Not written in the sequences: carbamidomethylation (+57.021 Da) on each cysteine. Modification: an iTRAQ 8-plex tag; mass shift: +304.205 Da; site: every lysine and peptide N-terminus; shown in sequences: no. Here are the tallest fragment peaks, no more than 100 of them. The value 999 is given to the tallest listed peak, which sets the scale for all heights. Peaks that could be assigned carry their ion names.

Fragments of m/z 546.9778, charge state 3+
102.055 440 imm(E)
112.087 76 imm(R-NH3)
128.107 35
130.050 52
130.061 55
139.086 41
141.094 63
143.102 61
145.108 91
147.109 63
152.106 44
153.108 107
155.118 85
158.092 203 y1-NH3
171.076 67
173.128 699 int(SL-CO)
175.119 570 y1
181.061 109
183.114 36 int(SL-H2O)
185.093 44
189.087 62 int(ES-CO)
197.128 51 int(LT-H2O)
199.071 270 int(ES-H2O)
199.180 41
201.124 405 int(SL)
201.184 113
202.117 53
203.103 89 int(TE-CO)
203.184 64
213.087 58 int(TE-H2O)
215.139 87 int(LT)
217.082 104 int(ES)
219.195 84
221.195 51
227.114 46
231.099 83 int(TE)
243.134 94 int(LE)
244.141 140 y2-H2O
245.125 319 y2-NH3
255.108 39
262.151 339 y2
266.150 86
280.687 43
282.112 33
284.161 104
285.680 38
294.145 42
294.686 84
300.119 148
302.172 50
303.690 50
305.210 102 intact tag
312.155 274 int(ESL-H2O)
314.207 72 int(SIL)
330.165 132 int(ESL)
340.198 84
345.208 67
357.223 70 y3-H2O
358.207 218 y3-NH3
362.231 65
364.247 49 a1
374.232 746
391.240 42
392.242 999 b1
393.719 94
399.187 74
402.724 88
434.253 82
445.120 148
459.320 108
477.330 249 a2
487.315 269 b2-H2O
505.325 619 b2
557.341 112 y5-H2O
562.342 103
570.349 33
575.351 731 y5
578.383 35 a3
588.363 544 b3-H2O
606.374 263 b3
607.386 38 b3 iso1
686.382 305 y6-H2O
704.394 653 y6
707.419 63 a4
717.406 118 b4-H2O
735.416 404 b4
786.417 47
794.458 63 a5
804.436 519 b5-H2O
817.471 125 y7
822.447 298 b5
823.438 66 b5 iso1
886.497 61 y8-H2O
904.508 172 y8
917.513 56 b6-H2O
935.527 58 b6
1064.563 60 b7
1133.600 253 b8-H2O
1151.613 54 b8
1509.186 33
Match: SLTESLESILSR (confidence 99%)
Precursor mass error: -1.6 ppm; Share of listed intensity explained: 76%; Bonds covered: 10 of 11; Source protein: TBC1 domain family member 1 (Tbc1d1, A0A8I5ZMX5); Protein positions: 497-508; Residues the ladder does not order: none

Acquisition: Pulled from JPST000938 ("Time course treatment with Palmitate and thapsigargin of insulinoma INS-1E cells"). The biological material was derived from Rattus rattus. Sample conditions: material: INS-1E insulinoma cells; strain: INS-1E. Protease: trypsin. Fragment spectra were generated by HCD and measured on LTQ Orbitrap Velos.